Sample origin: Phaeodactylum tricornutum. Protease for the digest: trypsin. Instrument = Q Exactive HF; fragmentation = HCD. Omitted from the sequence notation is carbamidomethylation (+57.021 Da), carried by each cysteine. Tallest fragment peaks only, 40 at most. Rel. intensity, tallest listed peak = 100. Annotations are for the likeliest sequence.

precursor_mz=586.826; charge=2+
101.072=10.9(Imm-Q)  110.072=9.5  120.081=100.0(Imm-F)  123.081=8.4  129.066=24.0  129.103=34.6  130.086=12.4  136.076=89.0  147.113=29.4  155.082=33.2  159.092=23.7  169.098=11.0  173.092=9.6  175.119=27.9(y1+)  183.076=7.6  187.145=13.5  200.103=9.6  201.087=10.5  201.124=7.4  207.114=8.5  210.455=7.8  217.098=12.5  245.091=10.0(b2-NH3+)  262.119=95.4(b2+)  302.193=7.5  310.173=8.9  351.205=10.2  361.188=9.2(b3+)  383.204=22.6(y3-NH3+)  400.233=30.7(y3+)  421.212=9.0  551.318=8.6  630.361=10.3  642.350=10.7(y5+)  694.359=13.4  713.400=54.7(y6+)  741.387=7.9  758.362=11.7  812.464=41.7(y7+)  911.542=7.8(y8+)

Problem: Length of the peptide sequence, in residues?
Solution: The peptide has 10 residues.

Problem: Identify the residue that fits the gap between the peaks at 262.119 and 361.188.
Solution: The spacing comes out at 99.069. That corresponds to valine (V), residue mass 99.068.

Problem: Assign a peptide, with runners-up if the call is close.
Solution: FNVVALEPQR
Reliability: confident

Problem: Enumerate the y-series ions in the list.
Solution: y1, y3, y5, y6, y7 and y8.